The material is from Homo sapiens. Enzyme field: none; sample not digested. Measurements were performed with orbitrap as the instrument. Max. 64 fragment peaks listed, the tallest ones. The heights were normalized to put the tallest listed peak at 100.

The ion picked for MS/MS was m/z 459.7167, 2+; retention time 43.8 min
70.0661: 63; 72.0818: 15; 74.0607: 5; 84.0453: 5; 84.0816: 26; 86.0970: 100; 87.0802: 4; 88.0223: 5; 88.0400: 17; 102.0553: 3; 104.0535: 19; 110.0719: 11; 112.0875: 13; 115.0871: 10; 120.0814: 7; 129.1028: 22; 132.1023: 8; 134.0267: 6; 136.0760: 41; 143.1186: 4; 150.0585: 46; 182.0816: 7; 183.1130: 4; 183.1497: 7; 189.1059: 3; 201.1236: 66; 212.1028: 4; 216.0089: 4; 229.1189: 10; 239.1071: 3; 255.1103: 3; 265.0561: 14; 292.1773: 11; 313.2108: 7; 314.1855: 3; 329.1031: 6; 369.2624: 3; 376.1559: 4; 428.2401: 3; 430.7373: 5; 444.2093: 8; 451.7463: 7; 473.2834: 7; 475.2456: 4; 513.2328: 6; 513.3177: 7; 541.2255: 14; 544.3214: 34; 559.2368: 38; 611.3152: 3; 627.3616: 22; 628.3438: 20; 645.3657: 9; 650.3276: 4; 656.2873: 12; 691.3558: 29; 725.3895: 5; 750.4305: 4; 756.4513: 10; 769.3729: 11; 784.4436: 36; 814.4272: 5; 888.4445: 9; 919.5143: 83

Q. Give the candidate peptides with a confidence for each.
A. KADEDPIM
Confidence in the match: confident

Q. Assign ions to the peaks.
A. 150.0585 (y1+ +M), 444.2093 (b4+), 559.2368 (b5+ +D), 656.2873 (b6+ +P), 769.3729 (b7+ +I), 183.1130 (b2-NH3+), 541.2255 (b5-H2O+), 70.0661 (imm(P)), 84.0453 (imm(E-H2O)), 84.0816 (imm(K-NH3)), 86.0970 (imm(L/I)), 88.0400 (imm(D)), 102.0553 (imm(E)), 104.0535 (imm(M))

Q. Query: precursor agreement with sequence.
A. By calculation the m/z is 459.7155, which means an error of +2.6 ppm.